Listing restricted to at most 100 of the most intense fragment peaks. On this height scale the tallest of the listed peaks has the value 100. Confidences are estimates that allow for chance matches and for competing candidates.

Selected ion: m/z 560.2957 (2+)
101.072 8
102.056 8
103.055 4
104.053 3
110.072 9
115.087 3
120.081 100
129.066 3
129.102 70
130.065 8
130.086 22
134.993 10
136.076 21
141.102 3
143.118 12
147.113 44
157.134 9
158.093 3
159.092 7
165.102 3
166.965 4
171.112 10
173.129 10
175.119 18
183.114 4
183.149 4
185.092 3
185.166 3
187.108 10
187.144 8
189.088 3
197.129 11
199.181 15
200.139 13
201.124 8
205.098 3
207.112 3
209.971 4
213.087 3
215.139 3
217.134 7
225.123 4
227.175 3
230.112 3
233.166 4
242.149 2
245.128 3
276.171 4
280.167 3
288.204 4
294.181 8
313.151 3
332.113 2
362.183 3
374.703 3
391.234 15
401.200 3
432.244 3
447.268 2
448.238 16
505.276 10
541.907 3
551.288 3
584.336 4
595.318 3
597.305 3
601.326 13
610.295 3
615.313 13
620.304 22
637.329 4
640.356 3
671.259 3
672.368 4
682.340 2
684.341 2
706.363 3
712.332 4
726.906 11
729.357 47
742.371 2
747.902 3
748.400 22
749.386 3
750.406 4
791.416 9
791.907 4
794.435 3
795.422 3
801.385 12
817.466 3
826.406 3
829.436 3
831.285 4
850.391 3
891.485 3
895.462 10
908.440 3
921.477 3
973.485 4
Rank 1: (pyro)-QLFKDNPFK (99%)
PTMs: cyclisation to pyroglutamate on the N-terminus; Elemental formula: C54H78N12O14; Error: +0.7 ppm; Backbone bonds with an ion: 7 of 8; Precursor neutral mass: 1118.577 Da
Fragment annotation: 101.072 (imm Q), 120.081 (imm F), 129.102 (y1-H2O), 130.086 (y1-NH3), 147.113 (y1), 197.129 (a2), 207.112 (b2-H2O), 217.134 (internal-PF-CO), 225.123 (b2), 245.128 (internal-PF), 276.171 (y2-H2O), 294.181 (y2), 374.703 (y6 2+), 391.234 (y3), 448.238 (y7 2+), 505.276 (y4), 551.288 (precursor-H2O 2+), 597.305 (b5-H2O), 615.313 (b5), 620.304 (y5), 712.332 (b6-NH3), 729.357 (b6), 748.400 (y6), 826.406 (b7), 895.462 (y7), 973.485 (b8)

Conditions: The sample under study is from Homo sapiens. Recorded for this sample: strain: HCC1143; material: cells; extract: HLA class I bound peptides (immunoprecipitation); method: Q Exactive. Peptide fragmentation: HCD.